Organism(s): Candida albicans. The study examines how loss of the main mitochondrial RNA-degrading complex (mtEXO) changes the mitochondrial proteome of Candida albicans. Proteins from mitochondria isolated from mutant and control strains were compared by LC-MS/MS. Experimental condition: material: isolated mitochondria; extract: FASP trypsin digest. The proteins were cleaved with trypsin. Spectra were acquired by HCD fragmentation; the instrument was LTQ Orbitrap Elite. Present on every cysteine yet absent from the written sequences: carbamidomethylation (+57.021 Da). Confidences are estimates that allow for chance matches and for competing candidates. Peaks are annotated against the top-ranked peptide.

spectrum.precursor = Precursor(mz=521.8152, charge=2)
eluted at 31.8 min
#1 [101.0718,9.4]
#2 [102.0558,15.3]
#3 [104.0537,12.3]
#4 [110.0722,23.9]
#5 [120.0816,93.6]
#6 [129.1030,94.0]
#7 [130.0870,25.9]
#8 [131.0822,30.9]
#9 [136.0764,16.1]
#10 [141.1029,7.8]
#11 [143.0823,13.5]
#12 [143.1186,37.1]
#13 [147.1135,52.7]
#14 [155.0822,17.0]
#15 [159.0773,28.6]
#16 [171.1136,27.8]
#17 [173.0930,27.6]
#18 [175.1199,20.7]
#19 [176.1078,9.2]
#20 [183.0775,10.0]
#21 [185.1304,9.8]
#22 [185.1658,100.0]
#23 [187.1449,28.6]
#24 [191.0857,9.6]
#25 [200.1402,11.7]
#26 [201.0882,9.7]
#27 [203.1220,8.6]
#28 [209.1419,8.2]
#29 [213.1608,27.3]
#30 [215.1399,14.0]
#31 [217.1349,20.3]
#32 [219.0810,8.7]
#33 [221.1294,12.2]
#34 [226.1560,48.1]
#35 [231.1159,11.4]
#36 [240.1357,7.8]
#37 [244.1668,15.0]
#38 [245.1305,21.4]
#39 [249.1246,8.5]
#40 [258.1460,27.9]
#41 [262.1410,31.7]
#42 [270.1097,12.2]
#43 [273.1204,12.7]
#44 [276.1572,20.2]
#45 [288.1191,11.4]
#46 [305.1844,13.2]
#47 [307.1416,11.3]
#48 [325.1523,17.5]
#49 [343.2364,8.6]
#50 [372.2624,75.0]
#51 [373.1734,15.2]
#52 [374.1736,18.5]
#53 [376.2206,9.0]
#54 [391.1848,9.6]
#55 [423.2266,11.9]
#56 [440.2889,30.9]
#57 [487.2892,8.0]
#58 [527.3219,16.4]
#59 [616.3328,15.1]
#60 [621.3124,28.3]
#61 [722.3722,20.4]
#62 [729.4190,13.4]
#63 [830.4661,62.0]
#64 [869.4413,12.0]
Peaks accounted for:
- 147.1135: y1 +K
- 372.2624: y3 +PK
- 487.2892: y4 +D
- 616.3328: y5 +E
- 729.4190: y6 +I
- 830.4661: y7 +T
- 213.1608: b2 +VI
- 129.1030: y1-H2O
- 130.0870: y1-NH3
- 185.1658: a2
- 102.0558: immonium E
Candidates, best first:
- VITIEDPKK (0.99)
Molecular formula: C47H83N11O15; Theoretical neutral mass: 1041.6070 Da; Mass error: +8.5 ppm; Matched intensity: 33%; Bonds covered: 6 of 8; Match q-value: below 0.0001; Observed mass: 1041.616 Da; Residues the ladder does not order: V1-I2, P7-K8
Probable co-eluting peptide: VAFTGSTATGK [z=2] - b2 171.1136, y3 305.1844, y4 376.2206, y8 722.3722, y9 869.4413